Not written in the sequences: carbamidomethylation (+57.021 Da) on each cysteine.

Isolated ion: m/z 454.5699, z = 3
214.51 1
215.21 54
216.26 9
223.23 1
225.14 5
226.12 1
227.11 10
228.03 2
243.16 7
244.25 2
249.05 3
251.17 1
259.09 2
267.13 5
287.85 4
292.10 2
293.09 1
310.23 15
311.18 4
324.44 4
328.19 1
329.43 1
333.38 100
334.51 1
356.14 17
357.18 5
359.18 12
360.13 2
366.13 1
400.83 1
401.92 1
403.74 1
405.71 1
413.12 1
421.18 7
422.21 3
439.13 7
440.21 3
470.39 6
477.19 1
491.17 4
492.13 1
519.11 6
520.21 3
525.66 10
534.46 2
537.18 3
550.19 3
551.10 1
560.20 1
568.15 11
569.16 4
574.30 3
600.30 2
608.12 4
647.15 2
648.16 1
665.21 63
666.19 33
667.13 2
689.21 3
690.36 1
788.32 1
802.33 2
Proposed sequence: FFQHIDSKPSR
Probability: 0.90
Could also be: none
Mods: none
Calculated monoisotopic mass: 1360.6888 Da
Share of listed intensity explained: 10%
Species: Bacillus subtilis
Neutral mass: 1360.688 Da
Order not fixed by the main ion series: F2-H4, S7-K8, P9-R11
Labelled peaks: 267.13 = a2; 287.85 = y5^2; 359.18 = y3; 360.13 = y3 13C; 525.66 = y9-H2O^2 or y9-NH3^2; 574.30 = y5; 608.12 = y10^2; 689.21 = y6; 690.36 = y6 13C; 802.33 = y7

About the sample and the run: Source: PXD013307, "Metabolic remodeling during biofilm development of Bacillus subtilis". The origin of the sample is Bacillus subtilis subsp. subtilis NCIB 3610 = ATCC 6051 = DSM 10. Sample conditions: strain: NCIB 3610; material: pellicle biofilm cells; time: 32 h. Proteins were subjected to digestion with trypsin. Fragmentation technique: HCD. Expect fragment mass errors of up to 0.5 m/z.